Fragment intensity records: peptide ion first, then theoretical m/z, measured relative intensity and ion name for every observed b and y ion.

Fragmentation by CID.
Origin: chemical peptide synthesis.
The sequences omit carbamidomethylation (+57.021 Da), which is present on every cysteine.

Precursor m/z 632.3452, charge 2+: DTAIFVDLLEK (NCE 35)
217.08 29 b2
276.16 55 y2
288.12 183 b3
389.24 48 y3
401.20 321 b4
432.25 5 y7^2
488.79 21 y8^2
502.32 45 y4
524.31 33 y9^2
548.27 161 b5
574.83 10 y10^2
617.35 183 y5
647.34 94 b6
716.42 287 y6
762.37 28 b7
863.49 999 y7
875.45 50 b8
976.57 195 y8
988.53 111 b9
1047.61 117 y9
1117.58 56 b10

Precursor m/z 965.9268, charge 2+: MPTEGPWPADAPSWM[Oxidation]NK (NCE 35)
330.15 24 b3
408.19 41 y3
459.19 88 b4
482.71 2 y8^2
516.21 59 b5
518.23 7 y9^2
566.76 26 y10^2
594.27 33 y4
613.27 19 b6
659.80 11 y11^2
681.30 33 y5
708.32 49 y12^2
736.84 82 y13^2
778.36 480 y6
799.34 218 b7
801.36 53 y14^2
849.39 669 y7
851.88 121 y15^2
896.40 16 b8
900.41 278 y16^2
1035.46 32 y9
1082.46 578 b10
1132.51 999 y10
1153.50 211 b11
1250.55 17 b12
1318.59 49 y11
1337.58 25 b13
1415.64 268 y12
1472.66 270 y13
1523.66 63 b14
1601.71 54 y14
1670.70 31 b15
1702.75 34 y15
1784.74 30 b16
1799.81 2 y16

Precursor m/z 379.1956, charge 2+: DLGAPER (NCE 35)
175.12 5 y1
229.12 390 b2
236.63 3 y4^2
265.14 2 y5^2
286.14 66 b3
304.16 2 y2
321.68 12 y6^2
357.18 356 b4
401.21 529 y3
454.23 2 b5
472.25 56 y4
529.27 999 y5
583.27 4 b6

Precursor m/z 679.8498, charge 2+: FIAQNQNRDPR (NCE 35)
261.16 1 b2
272.17 424 y2
332.20 1 b3
387.20 1 y3
450.23 1 y7^2
460.26 1 b4
514.26 1 y8^2
543.30 1 y4
544.27 1 b9^2
574.30 1 b5
592.79 1 b10^2
606.32 1 y10^2
657.34 6 y5
785.40 2 y6
816.40 1 b7
899.44 1 y7
972.50 2 b8
1087.53 999 b9
1098.54 1 y9
1184.58 2 b10
1211.62 1 y10

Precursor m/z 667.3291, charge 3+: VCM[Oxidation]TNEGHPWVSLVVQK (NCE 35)
237.16 7 y4^2
260.11 87 b2
275.17 4 y2
293.70 6 y5^2
337.22 5 y6^2
374.24 24 y3
407.14 40 b3
473.18 36 b8^2
473.31 36 y4
508.19 30 b4
521.71 37 b9^2
528.32 185 y9^2
586.39 108 y5
596.85 44 y10^2
614.75 112 b10^2
622.23 41 b5
625.36 181 y11^2
673.42 29 y6
689.88 62 y12^2
707.80 16 b12^2
746.90 34 y13^2
751.27 50 b6
764.34 26 b13^2
772.49 43 y7
797.42 279 y14^2
808.30 24 b7
813.87 24 b14^2
863.41 54 b15^2
870.94 999 y15^2
927.44 24 b16^2
945.36 66 b8
950.96 72 y16^2
958.57 28 y8
1042.41 4 b9
1055.62 111 y9
1228.49 3 b10
1249.71 2 y11
1327.56 3 b11
1725.81 1 b15

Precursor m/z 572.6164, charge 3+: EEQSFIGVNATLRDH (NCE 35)
214.11 2 y3^2
259.09 11 b2
271.10 6 y2
321.17 6 y5^2
356.69 9 y6^2
387.15 11 b3
413.71 74 y7^2
427.20 8 y3
463.25 54 y8^2
474.18 27 b4
491.76 999 y9^2
540.29 41 y4
548.30 595 y10^2
621.25 5 b5
621.83 232 y11^2
641.34 11 y5
665.35 736 y12^2
712.37 12 y6
723.37 4 b13^2
729.38 111 y13^2
734.34 8 b6
780.89 19 b14^2
791.36 4 b7
793.90 5 y14^2
826.42 8 y7
890.43 1 b8
925.48 1 y8
982.51 1 y9
1004.47 1 b9
1095.59 1 y10
1176.55 1 b11
1289.64 1 b12